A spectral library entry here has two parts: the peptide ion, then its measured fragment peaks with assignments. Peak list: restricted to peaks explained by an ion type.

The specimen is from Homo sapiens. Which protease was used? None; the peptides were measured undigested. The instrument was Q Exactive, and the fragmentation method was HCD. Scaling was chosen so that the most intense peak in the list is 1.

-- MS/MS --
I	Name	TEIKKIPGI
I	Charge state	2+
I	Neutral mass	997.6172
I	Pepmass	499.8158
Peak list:
70.066=0.222 Imm-P
74.061=0.079 a1
84.045=0.085 Imm-E-H2O
84.081=0.207 Imm-K-NH3
86.097=1.000 Imm-L/I
102.055=0.108 Imm-E
132.102=0.252 y1
155.081=0.100 internal PG
203.102=0.243 a2
215.139=0.177 internal EI-CO
231.097=0.341 b2
242.186=0.074 internal IK
243.134=0.119 internal EI
286.176=0.399 y3
344.181=0.069 b3
370.283=0.085 internal IKK
384.772=0.187 y7(2+)
440.287=0.072 y8-H2O(2+)
449.290=0.041 y8(2+)
472.277=0.070 b4
483.365=0.104 internal IKKI
527.356=0.052 y5
572.377=0.075 a5
600.376=0.052 b5
655.450=0.140 y6
713.455=0.163 b6
768.533=0.120 y7
P(correct): 0.99

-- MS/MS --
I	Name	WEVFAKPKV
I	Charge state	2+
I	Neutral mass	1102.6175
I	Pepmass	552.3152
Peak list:
84.045=0.240 Imm-E-H2O
84.081=0.519 Imm-K-NH3
102.055=0.277 Imm-E
118.086=0.148 y1
120.081=0.481 Imm-F
159.092=0.724 Imm-W
288.135=0.327 a2
316.129=1.000 b2
343.234=0.443 y3
415.195=0.172 b3
471.328=0.108 y4
542.367=0.180 y5
543.806=0.549 p-NH3(2+)
689.440=0.574 y6
788.504=0.881 y7
917.547=0.247 y8
P(correct): 0.99

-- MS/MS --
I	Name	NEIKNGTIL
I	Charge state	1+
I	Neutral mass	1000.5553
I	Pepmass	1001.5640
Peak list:
84.081=0.313 Imm-K-NH3
86.097=0.374 Imm-L/I
242.186=0.321 internal IK
243.144=0.093 internal KN
244.093=0.862 b2
329.184=0.089 a3
357.176=1.000 b3
386.201=0.120 internal NGTI
401.214=0.149 internal KNGT
485.271=0.172 b4
581.303=0.122 b5-H2O
582.291=0.204 b5-NH3
599.312=0.483 b5
627.382=0.276 y6-H2O
645.392=0.844 y6
656.331=0.244 b6
739.371=0.153 b7-H2O
757.382=0.368 b7
852.457=0.268 b8-H2O
853.447=0.350 b8-NH3
870.466=0.642 b8
983.558=0.374 p-H2O
984.537=0.698 p-NH3
P(correct): 0.99

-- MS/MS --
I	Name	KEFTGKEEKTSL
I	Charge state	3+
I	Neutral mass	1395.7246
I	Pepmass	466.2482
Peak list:
102.055=0.250 Imm-E
120.081=0.194 Imm-F
121.065=0.107 b2-NH3(2+)
132.102=0.501 y1
201.123=0.175 y2-H2O
219.134=0.256 y2
240.134=0.177 b2-H2O
241.117=0.116 b2-NH3
258.145=0.090 b2
460.573=1.000 p-NH3(3+)
496.767=0.095 y9(2+)
563.282=0.136 b5
570.301=0.275 y10(2+)
577.321=0.138 y5
625.817=0.196 y11-H2O(2+)
634.822=0.323 y11(2+)
688.350=0.089 y6-H2O
706.363=0.181 y6
P(correct): 0.99